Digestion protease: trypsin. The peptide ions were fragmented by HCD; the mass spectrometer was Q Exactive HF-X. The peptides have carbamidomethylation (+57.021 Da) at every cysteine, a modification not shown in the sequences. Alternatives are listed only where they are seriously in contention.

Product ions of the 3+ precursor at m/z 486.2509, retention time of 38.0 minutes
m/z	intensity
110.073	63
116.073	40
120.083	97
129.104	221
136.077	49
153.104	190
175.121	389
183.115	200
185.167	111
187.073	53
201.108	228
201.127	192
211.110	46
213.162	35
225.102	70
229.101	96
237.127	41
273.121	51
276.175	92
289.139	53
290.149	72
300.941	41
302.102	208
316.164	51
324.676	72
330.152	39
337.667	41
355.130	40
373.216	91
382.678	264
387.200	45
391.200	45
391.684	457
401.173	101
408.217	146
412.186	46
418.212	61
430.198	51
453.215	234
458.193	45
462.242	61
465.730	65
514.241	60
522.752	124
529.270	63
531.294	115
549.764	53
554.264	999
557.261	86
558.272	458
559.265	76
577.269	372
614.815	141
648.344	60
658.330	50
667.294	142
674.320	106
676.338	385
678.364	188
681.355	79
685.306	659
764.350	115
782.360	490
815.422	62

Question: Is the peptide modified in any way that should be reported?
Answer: No, none.

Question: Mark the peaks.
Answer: [(175.12, "y1"), (418.21, "y3"), (531.29, "y4"), (678.36, "y5"), (815.42, "y6"), (408.22, "y6++"), (465.73, "y7++"), (522.75, "y8++"), (558.27, "y9++"), (614.82, "y10++"), (514.24, "y8-NH3++"), (549.76, "y9-NH3++"), (211.11, "b2-H2O"), (201.13, "a2"), (110.07, "immonium H"), (120.08, "immonium F")]

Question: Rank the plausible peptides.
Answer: EVIANDHFINER
Chance of being right: 99%
Further peaks fit a co-eluting peptide: FKDADVPMTYDR (3+), giving b2 276.18, y2 290.15, b3 391.20, y3 453.22, b4 462.24, y4 554.26, b5 577.27, b6 676.34, y5 685.31, y6 782.36